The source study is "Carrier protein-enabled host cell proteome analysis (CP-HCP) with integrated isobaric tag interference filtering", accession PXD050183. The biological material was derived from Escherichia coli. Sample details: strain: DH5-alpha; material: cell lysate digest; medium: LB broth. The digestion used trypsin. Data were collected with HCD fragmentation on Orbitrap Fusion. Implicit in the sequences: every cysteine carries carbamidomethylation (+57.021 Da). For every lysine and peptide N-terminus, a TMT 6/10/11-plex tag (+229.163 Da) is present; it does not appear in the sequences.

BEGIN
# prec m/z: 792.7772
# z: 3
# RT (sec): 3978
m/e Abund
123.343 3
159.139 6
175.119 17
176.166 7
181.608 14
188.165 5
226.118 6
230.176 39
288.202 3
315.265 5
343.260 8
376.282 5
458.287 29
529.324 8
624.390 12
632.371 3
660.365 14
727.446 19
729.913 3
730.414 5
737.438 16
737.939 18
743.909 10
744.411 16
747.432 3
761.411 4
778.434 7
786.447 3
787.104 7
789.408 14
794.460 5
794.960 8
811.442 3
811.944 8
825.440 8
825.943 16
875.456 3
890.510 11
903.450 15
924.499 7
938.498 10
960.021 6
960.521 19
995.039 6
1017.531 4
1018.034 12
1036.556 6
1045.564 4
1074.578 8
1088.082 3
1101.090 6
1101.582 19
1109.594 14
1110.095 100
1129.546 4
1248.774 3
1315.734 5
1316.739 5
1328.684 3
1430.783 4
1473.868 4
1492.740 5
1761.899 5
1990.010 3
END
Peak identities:
y1	175.119
y2	288.202
y6	727.446
y7	890.510
y8²⁺	624.390
y10	1473.868
y10²⁺	737.438
y11²⁺	794.460
y13²⁺	924.499
y14²⁺	960.021
y15²⁺	1017.531
b1	343.260
b2	458.287
b3	529.324
b4	660.365
b5	789.408
b6	903.450
b8	1129.546
b9²⁺	743.909
b10²⁺	825.440
b15²⁺	1101.582
b14-NH3²⁺	1036.556
a1	315.265
a4	632.371
a5	761.411
a6	875.456
prec-NH3³⁺	787.104
PEKY internal	747.432
y10²⁺ 13C	737.939
b9²⁺ 13C	744.411
y11²⁺ 13C	794.960
Ranked matches:
1. LDAMENPEKYPQLTIR (99%)
Molecular formula: C100[13C]8H176N24[15N]2O31S
Intensity explained: 47%
Bonds covered: 11 of 15
Source protein: Formate acetyltransferase 1 (pflB, P09373)
Location: 717-732
Precursor neutral mass: 2375.310 Da
Residues the ladder does not order: P7-E8, P11-T14